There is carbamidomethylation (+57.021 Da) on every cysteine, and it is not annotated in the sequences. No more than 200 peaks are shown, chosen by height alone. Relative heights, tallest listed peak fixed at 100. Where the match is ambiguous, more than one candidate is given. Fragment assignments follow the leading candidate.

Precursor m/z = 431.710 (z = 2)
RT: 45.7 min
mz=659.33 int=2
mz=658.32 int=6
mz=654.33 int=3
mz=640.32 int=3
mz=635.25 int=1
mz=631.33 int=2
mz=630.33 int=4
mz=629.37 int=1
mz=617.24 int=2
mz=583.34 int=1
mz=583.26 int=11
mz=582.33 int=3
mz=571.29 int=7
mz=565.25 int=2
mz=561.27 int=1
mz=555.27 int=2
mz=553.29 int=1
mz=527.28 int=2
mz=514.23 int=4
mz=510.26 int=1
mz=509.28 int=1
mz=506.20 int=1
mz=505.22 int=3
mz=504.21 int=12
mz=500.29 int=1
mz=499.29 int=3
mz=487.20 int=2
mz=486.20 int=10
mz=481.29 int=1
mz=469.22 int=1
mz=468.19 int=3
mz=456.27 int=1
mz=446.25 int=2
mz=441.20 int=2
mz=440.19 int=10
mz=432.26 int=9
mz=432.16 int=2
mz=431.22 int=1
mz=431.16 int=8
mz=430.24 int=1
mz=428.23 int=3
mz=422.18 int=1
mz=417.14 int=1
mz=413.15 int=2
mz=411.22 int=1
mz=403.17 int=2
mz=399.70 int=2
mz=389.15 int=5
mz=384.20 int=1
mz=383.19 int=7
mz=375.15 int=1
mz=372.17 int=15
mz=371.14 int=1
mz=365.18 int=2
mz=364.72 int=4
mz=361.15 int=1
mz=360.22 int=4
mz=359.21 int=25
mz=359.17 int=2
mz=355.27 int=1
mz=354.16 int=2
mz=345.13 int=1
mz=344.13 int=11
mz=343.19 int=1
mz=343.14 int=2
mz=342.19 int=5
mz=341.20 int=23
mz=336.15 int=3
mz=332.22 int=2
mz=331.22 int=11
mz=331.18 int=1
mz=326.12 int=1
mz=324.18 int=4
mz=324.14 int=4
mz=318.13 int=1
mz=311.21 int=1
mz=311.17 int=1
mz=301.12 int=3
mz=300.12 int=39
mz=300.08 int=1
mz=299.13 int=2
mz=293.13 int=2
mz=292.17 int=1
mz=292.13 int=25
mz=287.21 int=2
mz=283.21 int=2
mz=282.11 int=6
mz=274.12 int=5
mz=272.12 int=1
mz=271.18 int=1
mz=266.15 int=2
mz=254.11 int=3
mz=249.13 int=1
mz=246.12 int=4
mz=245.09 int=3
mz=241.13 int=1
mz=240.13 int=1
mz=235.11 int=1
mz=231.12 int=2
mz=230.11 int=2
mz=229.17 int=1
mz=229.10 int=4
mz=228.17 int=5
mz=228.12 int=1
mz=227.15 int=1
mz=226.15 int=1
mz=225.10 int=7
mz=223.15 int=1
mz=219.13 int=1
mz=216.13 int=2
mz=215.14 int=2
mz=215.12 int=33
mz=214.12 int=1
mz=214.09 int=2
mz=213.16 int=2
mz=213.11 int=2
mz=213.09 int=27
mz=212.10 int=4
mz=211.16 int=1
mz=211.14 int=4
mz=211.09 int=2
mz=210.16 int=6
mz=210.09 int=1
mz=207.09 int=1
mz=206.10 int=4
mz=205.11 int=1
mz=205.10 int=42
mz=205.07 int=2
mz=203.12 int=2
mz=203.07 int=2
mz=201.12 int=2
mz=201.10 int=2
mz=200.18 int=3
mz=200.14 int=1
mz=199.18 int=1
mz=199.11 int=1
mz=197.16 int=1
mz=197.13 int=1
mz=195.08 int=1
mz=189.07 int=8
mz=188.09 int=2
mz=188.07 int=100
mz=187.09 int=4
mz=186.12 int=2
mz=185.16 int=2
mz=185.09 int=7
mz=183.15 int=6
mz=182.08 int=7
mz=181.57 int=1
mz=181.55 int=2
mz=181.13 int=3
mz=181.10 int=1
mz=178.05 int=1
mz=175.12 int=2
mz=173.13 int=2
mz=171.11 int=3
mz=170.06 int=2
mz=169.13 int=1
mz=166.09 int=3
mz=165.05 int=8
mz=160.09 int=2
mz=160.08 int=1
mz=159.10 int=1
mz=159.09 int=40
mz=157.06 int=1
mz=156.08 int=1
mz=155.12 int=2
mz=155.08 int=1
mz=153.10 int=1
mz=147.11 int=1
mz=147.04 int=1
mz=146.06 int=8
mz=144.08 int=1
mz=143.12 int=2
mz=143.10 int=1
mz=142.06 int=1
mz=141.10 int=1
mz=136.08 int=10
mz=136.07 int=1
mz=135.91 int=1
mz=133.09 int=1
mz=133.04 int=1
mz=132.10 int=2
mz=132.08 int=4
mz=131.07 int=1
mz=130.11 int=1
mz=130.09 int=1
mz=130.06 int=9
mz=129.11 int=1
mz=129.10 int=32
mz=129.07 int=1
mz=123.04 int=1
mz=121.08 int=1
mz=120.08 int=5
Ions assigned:
y(1)	205.10
y(2)	292.13
y(4)	504.21
y(5)	635.25
b(2)	228.17
b(3)	359.21
b(4)	456.27
b(5)	571.29
b(6)	658.32
y(1)-H2O	187.09
y(2)-H2O	274.12
y(3)-H2O	389.15
y(4)-H2O	486.20
y(5)-H2O	617.24
b(2)-H2O	210.16
b(2)-NH3	211.14
b(3)-H2O	341.20
b(3)-NH3	342.19
b(5)-H2O	553.29
b(6)-H2O	640.32
a(2)	200.18
a(3)	331.22
a(6)	630.33
PDS-H2O internal	282.11
PDS internal	300.12
MPD internal	344.13
MPDS internal	431.16
imm. W	159.09
imm. W iso1	160.09
y(1) iso1	206.10
b(2)-H2O iso1	211.16
b(2) iso1	229.17
y(2) iso1	293.13
PDS internal iso1	301.12
a(3) iso1	332.22
MPD internal iso1	345.13
b(3) iso1	360.22
MPDS internal iso1	432.16
y(4)-H2O iso1	487.20
y(4) iso1	505.22
a(6) iso1	631.33
b(6) iso1	659.33
Assignment: KVMPDSW [99%]
Mods: none
Chemical formula: C39H59N9O11S
Calculated monoisotopic mass: 861.4055 Da
Bonds covered: 5 of 6
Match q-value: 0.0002
Taxon: Homo sapiens

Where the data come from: The material is from Homo sapiens. Enzyme: chymotrypsin. The instrument in this experiment was Orbitrap Eclipse; ions were fragmented by HCD.